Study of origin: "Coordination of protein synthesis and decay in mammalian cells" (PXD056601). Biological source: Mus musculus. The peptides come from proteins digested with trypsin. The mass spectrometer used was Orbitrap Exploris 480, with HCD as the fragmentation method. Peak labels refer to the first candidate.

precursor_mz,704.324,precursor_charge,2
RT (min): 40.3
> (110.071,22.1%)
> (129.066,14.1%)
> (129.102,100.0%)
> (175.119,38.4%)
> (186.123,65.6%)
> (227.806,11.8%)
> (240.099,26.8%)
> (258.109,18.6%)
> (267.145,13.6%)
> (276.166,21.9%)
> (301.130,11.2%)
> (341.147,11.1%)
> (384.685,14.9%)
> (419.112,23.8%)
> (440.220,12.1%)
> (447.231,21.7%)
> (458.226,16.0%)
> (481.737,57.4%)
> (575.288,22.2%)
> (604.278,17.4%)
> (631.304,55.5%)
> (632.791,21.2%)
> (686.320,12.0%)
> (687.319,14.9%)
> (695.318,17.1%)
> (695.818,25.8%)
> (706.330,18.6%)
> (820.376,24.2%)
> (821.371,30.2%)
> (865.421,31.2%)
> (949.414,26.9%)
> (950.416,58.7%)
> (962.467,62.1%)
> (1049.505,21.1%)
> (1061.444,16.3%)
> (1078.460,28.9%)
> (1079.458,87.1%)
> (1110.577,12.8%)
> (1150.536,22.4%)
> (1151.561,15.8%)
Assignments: 110.07 (imm H); 175.12 (y1); 240.10 (b2-18); 258.11 (b2); 276.17 (y2); 341.15 (b3-18); 384.69 (y6(2+)); 481.74 (y8(2+)); 631.30 (y5); 695.32 (precursor-18(2+)); 695.82 (precursor-17(2+)); 865.42 (y7); 962.47 (y8); 1049.51 (y9); 1150.54 (y10)
Peptide: EQTSPPHPEETR (prob. 0.99)
Mods: none
Formula: C58H90N18O23
Backbone bonds with an ion: 8 of 11
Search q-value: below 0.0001
Protein match: Zinc transporter ZIP1 (Slc39a1, Q9QZ03)
Protein positions: 135-146
Taxon: Mus musculus
Measured neutral mass: 1406.633 Da